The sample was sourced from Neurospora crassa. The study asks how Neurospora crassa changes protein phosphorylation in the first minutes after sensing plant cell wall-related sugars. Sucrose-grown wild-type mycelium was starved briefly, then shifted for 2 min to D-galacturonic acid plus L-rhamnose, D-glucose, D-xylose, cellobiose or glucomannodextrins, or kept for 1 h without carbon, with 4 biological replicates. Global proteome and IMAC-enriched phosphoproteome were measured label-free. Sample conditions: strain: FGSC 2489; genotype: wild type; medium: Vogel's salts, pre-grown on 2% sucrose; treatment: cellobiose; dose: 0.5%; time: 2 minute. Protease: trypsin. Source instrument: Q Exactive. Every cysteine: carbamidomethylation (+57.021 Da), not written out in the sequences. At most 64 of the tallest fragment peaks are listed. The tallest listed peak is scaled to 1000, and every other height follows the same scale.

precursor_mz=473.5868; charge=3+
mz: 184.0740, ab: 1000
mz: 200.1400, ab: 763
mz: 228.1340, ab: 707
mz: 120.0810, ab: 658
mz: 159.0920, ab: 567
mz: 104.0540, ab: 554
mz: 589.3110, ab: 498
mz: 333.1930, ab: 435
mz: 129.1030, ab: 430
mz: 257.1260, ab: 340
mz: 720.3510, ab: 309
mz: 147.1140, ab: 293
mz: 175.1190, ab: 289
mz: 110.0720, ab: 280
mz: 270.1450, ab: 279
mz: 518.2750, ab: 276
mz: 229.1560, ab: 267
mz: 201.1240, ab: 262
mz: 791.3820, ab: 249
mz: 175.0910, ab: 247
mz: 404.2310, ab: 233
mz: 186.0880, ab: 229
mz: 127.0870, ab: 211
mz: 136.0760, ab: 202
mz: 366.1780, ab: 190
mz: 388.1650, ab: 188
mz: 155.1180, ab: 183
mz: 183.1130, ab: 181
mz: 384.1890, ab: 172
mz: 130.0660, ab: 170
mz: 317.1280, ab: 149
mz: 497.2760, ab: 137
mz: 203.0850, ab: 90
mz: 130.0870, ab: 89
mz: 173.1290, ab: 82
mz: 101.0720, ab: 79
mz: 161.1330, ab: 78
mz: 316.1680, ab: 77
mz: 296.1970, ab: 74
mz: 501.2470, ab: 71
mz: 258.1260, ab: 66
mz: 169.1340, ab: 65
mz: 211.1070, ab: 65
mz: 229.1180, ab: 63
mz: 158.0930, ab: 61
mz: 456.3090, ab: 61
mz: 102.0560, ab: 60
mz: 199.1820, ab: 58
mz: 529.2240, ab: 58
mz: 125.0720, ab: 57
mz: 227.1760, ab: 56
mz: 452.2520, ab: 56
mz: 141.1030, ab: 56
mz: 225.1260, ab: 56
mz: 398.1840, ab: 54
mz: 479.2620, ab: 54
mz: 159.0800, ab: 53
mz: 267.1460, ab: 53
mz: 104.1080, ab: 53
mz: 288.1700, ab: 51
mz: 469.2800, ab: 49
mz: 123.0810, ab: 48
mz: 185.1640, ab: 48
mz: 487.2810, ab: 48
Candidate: NLSSLLAMANAWK (99%)
Mods: none
Formula: C63H103N17O18S
Mass error: -0.1 ppm
Intensity explained: 61%
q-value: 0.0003
Protein: Pre-mRNA-splicing factor clf-1 (clf-1, Q7SGD2)
Neutral mass: 1417.739 Da
Order not shown by the fragments: N1-L2, S3-L6
Fragment assignments: 200.1400 = a2+, 228.1340 = b2+, 159.0920 = immonium W, 104.0540 = immonium M, 589.3110 = y5+, 333.1930 = y2+, 129.1030 = y1-H2O+, 257.1260 = internal-ANA, 720.3510 = y6+, 147.1140 = y1+, 518.2750 = y4+, 201.1240 = internal-LS, 791.3820 = y7+, 175.0910 = internal-AM-CO, 404.2310 = y3+, 186.0880 = internal-AN, 388.1650 = internal-AMAN, 183.1130 = internal-LS-H2O, 384.1890 = b4-H2O+, 317.1280 = internal-MAN, 497.2760 = b5-H2O+, 203.0850 = internal-AM, 130.0870 = y1-NH3+, 173.1290 = internal-LS-CO, 316.1680 = y2-NH3+, 501.2470 = y4-NH3+, 258.1260 = internal-AW, 211.1070 = b2-NH3+, 158.0930 = internal-AN-CO, 199.1820 = internal-LL-CO, 227.1760 = internal-LL